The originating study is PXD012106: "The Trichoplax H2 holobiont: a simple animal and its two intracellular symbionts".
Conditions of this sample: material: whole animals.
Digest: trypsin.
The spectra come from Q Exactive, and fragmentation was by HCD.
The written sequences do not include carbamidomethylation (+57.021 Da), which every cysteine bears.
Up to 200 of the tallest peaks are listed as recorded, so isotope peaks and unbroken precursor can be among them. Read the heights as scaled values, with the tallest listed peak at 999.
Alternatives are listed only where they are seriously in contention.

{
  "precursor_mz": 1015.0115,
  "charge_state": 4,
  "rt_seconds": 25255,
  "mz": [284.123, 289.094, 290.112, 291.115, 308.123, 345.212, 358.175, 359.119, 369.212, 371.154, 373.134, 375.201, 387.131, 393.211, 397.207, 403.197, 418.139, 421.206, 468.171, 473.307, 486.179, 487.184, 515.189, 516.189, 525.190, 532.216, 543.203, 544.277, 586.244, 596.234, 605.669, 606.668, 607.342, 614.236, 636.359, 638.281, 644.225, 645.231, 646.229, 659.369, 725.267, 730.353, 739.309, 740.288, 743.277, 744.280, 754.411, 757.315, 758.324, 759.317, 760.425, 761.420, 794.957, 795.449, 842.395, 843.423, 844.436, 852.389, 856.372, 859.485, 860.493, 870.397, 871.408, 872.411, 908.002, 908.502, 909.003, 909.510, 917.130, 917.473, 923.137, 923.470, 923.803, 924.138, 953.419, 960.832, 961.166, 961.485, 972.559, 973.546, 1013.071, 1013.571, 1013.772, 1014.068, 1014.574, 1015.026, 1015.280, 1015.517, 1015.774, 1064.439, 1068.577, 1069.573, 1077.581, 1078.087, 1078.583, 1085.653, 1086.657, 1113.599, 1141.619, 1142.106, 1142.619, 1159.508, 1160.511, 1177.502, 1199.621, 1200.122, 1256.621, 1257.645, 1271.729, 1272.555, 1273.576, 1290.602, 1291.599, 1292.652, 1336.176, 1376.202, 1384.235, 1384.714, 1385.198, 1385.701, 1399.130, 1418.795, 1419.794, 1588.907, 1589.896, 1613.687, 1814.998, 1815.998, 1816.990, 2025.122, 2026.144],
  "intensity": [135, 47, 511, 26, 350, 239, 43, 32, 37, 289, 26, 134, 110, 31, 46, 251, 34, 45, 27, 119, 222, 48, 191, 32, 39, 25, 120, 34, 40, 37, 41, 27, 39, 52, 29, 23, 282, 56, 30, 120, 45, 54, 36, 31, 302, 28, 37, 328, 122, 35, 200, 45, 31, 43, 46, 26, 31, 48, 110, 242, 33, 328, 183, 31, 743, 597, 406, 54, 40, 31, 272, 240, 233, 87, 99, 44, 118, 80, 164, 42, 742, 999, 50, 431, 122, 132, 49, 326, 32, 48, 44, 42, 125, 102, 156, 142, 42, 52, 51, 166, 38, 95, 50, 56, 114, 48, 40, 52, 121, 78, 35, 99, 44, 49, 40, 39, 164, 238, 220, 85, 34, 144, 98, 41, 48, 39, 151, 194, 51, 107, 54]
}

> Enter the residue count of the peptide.
37 residues in total.

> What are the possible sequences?
GYSIPECQEILPSADDGAEPLPEGLFWLLVTGEKPTK
Confidence: confident

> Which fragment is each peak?
284.123: internal-PEG
289.094: internal-CQ
290.112: b_3-H2O
291.115: b_3-H2O isotope
308.123: b_3
345.212: y_3
359.119: internal-ADDG
369.212: internal-LPSA
371.154: internal-PSAD
373.134: internal-DGAE
387.131: internal-PEC
393.211: a_4
397.207: internal-LPEG
403.197: b_4-H2O
418.139: internal-ECQ
421.206: b_4
473.307: y_4
486.179: internal-PSADD
487.184: internal-PSADD isotope
515.189: internal-PECQ
516.189: internal-PECQ isotope
543.203: internal-PSADDG
544.277: internal-PEGLF
605.669: y_16(3+)
607.342: internal-PLPEGL
636.359: y_11(2+)
659.369: y_6
730.353: internal-PEGLFW
757.315: internal-PECQEI
758.324: internal-PECQEI isotope
760.425: y_7
794.957: y_14(2+)
859.485: y_8
860.493: y_8 isotope
908.002: y_16(2+)
908.502: y_16(2+) isotope
909.003: y_16(2+) 2nd isotope
909.510: y_16(2+) 3rd isotope
923.137: y_26(3+)
923.470: y_26(3+) isotope
923.803: y_26(3+) 2nd isotope
924.138: y_26(3+) 3rd isotope
960.832: y_27(3+)
961.166: y_27(3+) isotope
972.559: y_9
1013.071: y_18(2+)
1013.571: y_18(2+) isotope
1014.068: y_18(2+) 2nd isotope
1014.574: y_18(2+) 3rd isotope
1064.439: b_9
1068.577: y_19-H2O(2+)
1077.581: y_19(2+)
1078.087: y_19(2+) isotope
1078.583: y_19(2+) 2nd isotope
1085.653: y_10
1086.657: y_10 isotope
1141.619: y_21(2+)
1159.508: b_10-H2O
1160.511: b_10-H2O isotope
1177.502: b_10
1271.729: y_11
1273.576: b_11-NH3
1290.602: b_11
1291.599: b_11 isotope
1418.795: y_12
1419.794: y_12 isotope
1588.907: y_14
1814.998: y_16
1815.998: y_16 isotope
1816.990: y_16 2nd isotope
2025.122: y_18